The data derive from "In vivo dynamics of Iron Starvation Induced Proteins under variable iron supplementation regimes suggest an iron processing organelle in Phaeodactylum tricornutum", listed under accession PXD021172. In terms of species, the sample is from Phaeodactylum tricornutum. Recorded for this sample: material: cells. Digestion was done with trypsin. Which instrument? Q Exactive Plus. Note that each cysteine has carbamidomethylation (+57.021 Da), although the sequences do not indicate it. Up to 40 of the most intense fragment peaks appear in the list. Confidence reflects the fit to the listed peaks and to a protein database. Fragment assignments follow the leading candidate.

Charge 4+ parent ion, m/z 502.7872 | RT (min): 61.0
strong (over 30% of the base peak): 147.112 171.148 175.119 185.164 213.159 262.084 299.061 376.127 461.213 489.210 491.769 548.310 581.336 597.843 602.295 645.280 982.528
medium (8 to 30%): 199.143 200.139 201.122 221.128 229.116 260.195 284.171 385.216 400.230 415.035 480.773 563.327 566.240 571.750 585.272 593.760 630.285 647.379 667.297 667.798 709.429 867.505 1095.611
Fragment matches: 147.11: y1 +K | 284.17: y2 +H | 385.22: y3 +T | 581.34: y5 +PV | 709.43: y6 +K | 867.51: y8 +SA | 982.53: y9 +D | 491.77: y9++ | 1095.61: y10 +L | 548.31: y10++ | 597.84: y11++ +V | 647.38: y12++ +V | 262.08: b2 +TC | 376.13: b3 +N | 489.21: b4 +L | 602.30: b5 +I | 563.33: y5-H2O | 585.27: b5-NH3 | 461.21: a4 | 171.15: int. VV-CO | 185.16: int. LV-CO | 199.14: int. VV | 200.14: int. AK | 201.12: int. VT | 213.16: int. LV | 229.12: int. LD
Ranked matches:
1) TCNLILVVLDSAKPVTHK | 0.99
Chemical formula: C89H154N24O26S; Mass error: +0.5 ppm; Explained intensity: 74%; Protein's organism: Phaeodactylum tricornutum; Measured neutral mass: 2007.120 Da; Residues the ladder does not order: T1-C2, S11-A12, P14-V15